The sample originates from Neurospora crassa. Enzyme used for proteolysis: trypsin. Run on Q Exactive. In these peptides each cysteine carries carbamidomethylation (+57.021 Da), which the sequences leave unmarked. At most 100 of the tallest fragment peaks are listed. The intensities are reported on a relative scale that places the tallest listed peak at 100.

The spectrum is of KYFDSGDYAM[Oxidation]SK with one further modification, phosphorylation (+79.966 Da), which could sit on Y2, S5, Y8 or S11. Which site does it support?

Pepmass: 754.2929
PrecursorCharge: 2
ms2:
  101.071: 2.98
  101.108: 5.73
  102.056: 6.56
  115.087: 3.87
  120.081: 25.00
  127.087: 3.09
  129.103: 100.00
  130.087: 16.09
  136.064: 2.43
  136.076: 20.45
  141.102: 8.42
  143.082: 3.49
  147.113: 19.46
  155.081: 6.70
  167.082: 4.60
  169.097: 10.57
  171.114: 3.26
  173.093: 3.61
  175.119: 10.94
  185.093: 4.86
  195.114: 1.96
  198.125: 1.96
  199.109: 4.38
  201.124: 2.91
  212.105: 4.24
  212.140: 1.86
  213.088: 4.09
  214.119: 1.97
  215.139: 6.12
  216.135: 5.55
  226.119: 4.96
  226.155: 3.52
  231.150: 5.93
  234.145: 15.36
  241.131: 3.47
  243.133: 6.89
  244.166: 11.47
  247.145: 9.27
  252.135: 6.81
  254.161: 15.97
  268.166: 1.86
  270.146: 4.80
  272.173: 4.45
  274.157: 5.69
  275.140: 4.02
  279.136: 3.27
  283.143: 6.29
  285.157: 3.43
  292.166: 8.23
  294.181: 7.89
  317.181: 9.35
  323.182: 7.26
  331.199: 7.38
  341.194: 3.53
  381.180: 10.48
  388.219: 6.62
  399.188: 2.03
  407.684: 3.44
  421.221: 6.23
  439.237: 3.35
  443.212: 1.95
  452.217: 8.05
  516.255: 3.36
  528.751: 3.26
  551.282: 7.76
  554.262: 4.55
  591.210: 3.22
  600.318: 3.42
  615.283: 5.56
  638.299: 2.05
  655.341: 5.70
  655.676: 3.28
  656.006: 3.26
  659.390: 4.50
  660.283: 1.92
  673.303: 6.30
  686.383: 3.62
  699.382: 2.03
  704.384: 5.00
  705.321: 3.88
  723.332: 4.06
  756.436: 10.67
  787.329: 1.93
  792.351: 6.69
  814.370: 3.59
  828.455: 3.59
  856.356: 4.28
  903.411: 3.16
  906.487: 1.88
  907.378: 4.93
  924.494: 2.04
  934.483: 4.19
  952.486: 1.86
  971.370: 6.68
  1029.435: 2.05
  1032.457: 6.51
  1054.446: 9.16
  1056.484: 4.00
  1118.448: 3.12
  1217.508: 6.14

S5 accounts for b2 at 292.166, b3 at 439.237 and b4 at 554.262, which Y2 cannot do. Compatible with y5 at 615.283 and y7 at 787.329: S5. Not compatible: Y8. y2 at 234.145, y3 at 381.180 and y4 at 452.217 will fit S5 but will not fit S11. The modification resides on S5; written in full, KYFDS[Phospho]GDYAM[Oxidation]SK.

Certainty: 99%
Explained peaks: 101.11 (a1) | 120.08 (immonium F) | 129.10 (y1-H2O) | 130.09 (y1-NH3) | 136.08 (immonium Y) | 147.11 (y1) | 216.14 (y2-H2O) | 234.15 (y2) | 274.16 (b2-H2O) | 275.14 (b2-NH3) | 292.17 (b2) | 317.18 (y3-CH4SO) | 381.18 (y3) | 388.22 (y4-CH4SO) | 421.22 (b3-H2O) | 439.24 (b3) | 452.22 (y4) | 551.28 (y5-CH4SO) | 554.26 (b4) | 615.28 (y5) | 723.33 (y7-CH4SO) | 787.33 (y7) | 856.36 (y8-H3PO4) | 971.37 (y9-H3PO4) | 1029.44 (b9-H3PO4) | 1118.45 (y10-H3PO4)